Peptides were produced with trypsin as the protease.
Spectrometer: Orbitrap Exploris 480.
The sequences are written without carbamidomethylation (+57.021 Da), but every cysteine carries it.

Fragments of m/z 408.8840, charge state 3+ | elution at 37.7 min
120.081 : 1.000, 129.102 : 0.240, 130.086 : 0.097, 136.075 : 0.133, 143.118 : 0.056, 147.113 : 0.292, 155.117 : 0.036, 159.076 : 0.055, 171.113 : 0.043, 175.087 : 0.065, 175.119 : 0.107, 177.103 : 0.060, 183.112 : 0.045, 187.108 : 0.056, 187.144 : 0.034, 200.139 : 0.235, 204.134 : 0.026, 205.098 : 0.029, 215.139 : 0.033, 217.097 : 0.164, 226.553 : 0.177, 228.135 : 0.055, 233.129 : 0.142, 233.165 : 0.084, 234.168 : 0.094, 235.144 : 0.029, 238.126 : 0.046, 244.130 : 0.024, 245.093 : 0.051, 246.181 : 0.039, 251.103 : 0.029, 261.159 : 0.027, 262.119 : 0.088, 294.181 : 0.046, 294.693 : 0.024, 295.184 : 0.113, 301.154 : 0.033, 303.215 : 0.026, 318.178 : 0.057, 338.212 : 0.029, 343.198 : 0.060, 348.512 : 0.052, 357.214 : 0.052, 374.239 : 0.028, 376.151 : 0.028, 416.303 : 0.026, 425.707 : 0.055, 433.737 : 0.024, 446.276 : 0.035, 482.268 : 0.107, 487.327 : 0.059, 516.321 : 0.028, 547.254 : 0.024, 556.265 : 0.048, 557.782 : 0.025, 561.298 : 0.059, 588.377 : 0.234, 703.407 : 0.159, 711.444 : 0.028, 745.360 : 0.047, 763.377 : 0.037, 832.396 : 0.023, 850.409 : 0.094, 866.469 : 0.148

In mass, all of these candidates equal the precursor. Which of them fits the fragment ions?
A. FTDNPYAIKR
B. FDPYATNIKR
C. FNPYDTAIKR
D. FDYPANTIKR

(C)

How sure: 99%
Annotated peaks:
ion	m/z
y1	175.119
y2	303.215
y3	416.303
y4	487.327
y5	588.377
y5++	294.693
y6	703.407
y7	866.469
y7++	433.737
y8++	482.268
b2	262.119
y3-NH3++	200.139
y6-H2O++	343.198
b2-NH3	245.093
PYD internal	376.151
F immonium	120.081
Y immonium	136.075